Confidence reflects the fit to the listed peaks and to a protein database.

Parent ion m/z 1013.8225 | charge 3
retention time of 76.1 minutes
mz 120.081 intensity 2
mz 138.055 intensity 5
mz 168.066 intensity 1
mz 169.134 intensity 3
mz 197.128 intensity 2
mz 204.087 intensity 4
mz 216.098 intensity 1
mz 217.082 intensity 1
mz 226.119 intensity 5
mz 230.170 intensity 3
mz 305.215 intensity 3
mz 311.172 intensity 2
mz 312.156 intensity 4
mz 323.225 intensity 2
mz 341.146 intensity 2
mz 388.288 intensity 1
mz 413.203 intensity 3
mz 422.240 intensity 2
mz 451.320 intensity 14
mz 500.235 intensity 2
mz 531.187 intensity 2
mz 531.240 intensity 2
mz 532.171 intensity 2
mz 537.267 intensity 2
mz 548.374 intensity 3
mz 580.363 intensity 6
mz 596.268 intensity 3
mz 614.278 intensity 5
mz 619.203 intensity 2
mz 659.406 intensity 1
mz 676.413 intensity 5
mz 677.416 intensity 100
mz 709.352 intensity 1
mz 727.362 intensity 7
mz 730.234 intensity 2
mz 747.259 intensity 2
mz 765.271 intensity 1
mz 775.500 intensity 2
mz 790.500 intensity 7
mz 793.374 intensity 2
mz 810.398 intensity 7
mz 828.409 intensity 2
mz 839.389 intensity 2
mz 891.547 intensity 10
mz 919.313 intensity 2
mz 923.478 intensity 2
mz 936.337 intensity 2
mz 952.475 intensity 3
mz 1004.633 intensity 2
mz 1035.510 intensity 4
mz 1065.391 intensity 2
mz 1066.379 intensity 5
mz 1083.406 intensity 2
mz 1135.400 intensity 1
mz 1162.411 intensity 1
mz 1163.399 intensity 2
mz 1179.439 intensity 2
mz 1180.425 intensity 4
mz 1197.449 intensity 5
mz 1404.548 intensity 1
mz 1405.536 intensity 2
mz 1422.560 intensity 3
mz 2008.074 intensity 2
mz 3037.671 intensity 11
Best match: QSSMDSEGNFNPQPVDTSNITIPEK(tmtpro) (99%)
PTMs: a TMTpro tag on K25 | Backbone bonds with an ion: 12 of 24 | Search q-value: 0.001 | Protein match: Ryanodine receptor 2 (Ryr2, B0LPN4) | Position in protein: 2684-2708 | Organism: Rattus norvegicus | Measured neutral mass: 3038.446 Da
Fragment ions: 677.416 = y3; 451.320 = y1; 891.547 = y5; 790.500 = y4; 580.363 = y2; 226.119 = internal PQ; 1066.379 = b10-NH3; 1197.449 = b11; 614.278 = internal PVDTSN; 312.156 = internal PVD; 1180.425 = b11-NH3; 413.203 = internal PVDT; 1422.560 = b13; 169.134 = internal PV-CO; 305.215 = whole tag; 1179.439 = b11-H2O; 532.171 = b5-NH3; 1405.536 = b13-NH3; 1083.406 = b10; 537.267 = internal PQPVD; 747.259 = b7-H2O; 197.128 = internal PV; 422.240 = internal PQPV; 936.337 = b9; 531.187 = b5-H2O; 619.203 = b6-NH3; 120.081 = imm F; 1004.633 = y6; 500.235 = internal PVDTS; 1065.391 = b10-H2O; 919.313 = b9-NH3; 217.082 = internal SE; 765.271 = b7; 1404.548 = b13-H2O; 659.406 = y3-H2O; 216.098 = b2

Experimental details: The sample under study is from Rattus norvegicus. Sample details: material: hippocampus; time: young adult (8 weeks old at start); tmt mix: ethanol gavage and water gavage rats; fraction: 12. The protease used was trypsin. The data come from Q Exactive HF.